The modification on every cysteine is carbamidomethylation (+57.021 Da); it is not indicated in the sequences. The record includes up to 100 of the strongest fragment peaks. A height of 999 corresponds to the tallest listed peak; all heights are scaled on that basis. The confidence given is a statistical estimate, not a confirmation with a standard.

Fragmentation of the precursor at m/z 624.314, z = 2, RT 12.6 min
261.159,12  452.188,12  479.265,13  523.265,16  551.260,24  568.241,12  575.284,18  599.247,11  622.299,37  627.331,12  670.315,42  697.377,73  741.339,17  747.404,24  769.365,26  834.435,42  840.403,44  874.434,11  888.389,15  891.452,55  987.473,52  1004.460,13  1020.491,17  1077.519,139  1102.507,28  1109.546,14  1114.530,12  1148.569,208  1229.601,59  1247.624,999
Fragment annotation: 261.159 y2; 479.265 y4; 697.377 y6; 834.435 y7; 891.452 y8; 1020.491 y9; 1077.519 y10; 1148.569 y11; 551.260 b6; 622.299 b7; 769.365 b8; 840.403 b9; 987.473 b10; 874.434 y8-NH3; 523.265 a6; 1247.624 prec
Shortlist: {"VAGEGHAFAFNK": "confident, 99%"}
Calculated mass: 1246.6095 Da
Explained intensity: 86%
Backbone bonds with an ion: 10 of 11
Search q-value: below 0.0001
Precursor neutral mass: 1246.613 Da

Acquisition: The sample was obtained from Phytophthora nicotianae. Sample conditions: material: zoospore flagella membrane fraction; time: zoospore stage; medium: V8 liquid medium, then 2% water agar for 7 days, zoospores released in water; extract: membrane-enriched (Mem-PER), SDS-PAGE gel band in-gel tryptic digest. Proteolysis was carried out with trypsin. MS instrument: timsTOF Pro.